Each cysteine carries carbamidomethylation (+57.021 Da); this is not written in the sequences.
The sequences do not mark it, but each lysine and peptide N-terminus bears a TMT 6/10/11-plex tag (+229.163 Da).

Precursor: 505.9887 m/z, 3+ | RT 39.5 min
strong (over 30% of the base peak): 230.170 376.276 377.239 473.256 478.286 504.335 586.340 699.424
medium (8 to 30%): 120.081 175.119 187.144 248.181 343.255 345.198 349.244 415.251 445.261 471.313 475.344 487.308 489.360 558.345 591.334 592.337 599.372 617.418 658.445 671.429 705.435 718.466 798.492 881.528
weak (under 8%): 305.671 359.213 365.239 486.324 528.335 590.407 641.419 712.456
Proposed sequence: DQLLVTIQK - almost certain, 99%
Chemical formula: C63[13C]8H124N14[15N]2O19; Calculated monoisotopic mass: 1514.9438 Da; Precursor error: +0.3 ppm; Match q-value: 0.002; Stretches of unproven order: none
Fragment matches:
* 586.340 = b3
* 230.170 = whole tag
* 473.256 = b2
* 504.335 = y2
* 699.424 = b4
* 376.276 = y1
* 558.345 = a3
* 487.308 = y2-NH3
* 718.466 = y4
* 617.418 = y3
* 881.528 = b6-H2O
* 345.198 = b1
* 798.492 = b5
* 445.261 = a2
* 671.429 = a4
* 486.324 = y2-H2O

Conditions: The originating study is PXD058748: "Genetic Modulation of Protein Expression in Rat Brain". Organism(s): Rattus norvegicus. Recorded for this sample: material: whole brain. Digestion was done with trypsin. Fragment spectra were generated by HCD and measured on Orbitrap Fusion.